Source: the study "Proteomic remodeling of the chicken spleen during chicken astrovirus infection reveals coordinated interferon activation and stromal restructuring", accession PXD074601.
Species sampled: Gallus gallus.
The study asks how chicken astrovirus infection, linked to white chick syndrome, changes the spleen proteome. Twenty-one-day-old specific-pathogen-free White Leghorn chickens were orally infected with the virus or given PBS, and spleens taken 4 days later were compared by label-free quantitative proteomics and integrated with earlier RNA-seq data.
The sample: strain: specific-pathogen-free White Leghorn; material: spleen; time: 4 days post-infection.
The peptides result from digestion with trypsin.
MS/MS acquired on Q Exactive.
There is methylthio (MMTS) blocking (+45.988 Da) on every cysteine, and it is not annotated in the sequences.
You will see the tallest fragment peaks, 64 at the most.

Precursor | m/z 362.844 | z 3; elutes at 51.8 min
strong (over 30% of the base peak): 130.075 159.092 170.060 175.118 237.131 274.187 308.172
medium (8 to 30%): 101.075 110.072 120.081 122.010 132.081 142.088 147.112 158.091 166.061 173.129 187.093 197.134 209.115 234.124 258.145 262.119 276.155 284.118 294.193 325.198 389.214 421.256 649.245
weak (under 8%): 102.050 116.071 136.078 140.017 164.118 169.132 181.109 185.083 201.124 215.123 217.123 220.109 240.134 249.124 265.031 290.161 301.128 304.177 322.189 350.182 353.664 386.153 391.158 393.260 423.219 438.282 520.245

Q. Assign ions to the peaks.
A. 110.072: immonium H; 158.091: y_1-NH3; 175.118: y_1; 237.131: b_2; 274.187: y_2; 290.161: b_3-H2O; 308.172: b_3; 322.189: int(HAI); 389.214: y_3; 393.260: a_4; 421.256: b_4; 649.245: y_5-NH3

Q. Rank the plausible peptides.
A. VHAIQCDVR [high, 99%]

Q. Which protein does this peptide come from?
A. 2,4-dienoyl-CoA reductase [(3E)-enoyl-CoA-producing], mitochondrial (DECR1, A0A8V0YG03), residues 139 to 147.

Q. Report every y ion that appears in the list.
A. y1, y2 and y3.

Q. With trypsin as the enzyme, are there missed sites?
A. Missed sites: 0.